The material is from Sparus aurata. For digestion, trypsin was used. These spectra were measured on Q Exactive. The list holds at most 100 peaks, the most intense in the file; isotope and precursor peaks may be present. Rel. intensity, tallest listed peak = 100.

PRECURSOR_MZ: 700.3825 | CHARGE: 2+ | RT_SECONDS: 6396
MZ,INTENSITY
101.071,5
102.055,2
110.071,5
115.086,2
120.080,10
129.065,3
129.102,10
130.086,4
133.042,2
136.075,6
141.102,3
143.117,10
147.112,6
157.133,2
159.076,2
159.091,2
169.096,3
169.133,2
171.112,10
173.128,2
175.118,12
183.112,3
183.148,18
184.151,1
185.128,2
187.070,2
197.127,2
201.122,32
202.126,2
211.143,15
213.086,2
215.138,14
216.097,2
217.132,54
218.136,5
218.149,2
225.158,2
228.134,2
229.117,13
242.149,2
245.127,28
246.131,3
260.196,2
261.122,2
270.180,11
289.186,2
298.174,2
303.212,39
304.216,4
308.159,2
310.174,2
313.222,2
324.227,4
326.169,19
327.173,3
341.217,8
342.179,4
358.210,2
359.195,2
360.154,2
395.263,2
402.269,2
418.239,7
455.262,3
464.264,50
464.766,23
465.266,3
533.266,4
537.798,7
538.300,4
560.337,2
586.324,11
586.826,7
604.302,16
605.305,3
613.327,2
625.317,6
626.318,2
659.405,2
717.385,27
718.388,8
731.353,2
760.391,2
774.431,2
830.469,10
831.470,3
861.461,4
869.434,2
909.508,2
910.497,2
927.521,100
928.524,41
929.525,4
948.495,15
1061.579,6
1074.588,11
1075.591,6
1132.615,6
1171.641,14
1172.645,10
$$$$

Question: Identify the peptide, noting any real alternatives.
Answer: DLPFPIIADDKR (prob. 99%)

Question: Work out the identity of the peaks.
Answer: 120.080 [immonium F], 157.133 [int. IA-CO], 159.076 [int. AD-CO], 175.118 [y1], 183.148 [int. LP-CO], 184.151 [int. LP-CO isotope], 185.128 [int. IA], 187.070 [int. AD], 201.122 [a2], 202.126 [a2 isotope], 211.143 [int. LP], 217.132 [int. PF-CO], 218.136 [int. PF-CO isotope], 229.117 [b2], 245.127 [int. PF], 246.131 [int. PF isotope], 298.174 [a3], 303.212 [y2], 304.216 [y2 isotope], 308.159 [b3-H2O], 324.227 [int. PII], 326.169 [b3], 327.173 [b3 isotope], 342.179 [int. PFP], 358.210 [int. LPF], 359.195 [y6 2+], 395.263 [int. PIIA], 418.239 [y3], 455.262 [y8-H2O 2+], 464.264 [y8 2+], 464.766 [y8 2+ isotope], 465.266 [y8 2+ 2nd isotope], 533.266 [y4], 537.798 [y9 2+], 538.300 [y9 2+ isotope], 586.324 [y10 2+], 586.826 [y10 2+ isotope], 604.302 [y5], 605.305 [y5 isotope], 613.327 [b11 2+], 625.317 [int. PIIADD], 626.318 [int. PIIADD isotope], 717.385 [y6], 718.388 [y6 isotope], 830.469 [y7], 831.470 [y7 isotope], 909.508 [y8-H2O], 910.497 [y8-NH3], 927.521 [y8], 928.524 [y8 isotope], 929.525 [y8 2nd isotope], 1074.588 [y9], 1075.591 [y9 isotope], 1171.641 [y10], 1172.645 [y10 isotope]

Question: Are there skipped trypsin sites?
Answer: Yes: after K11 (1 in all).

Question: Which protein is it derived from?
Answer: Peroxiredoxin-6 (prdx6, A0A671V7L5), residues 95 to 106.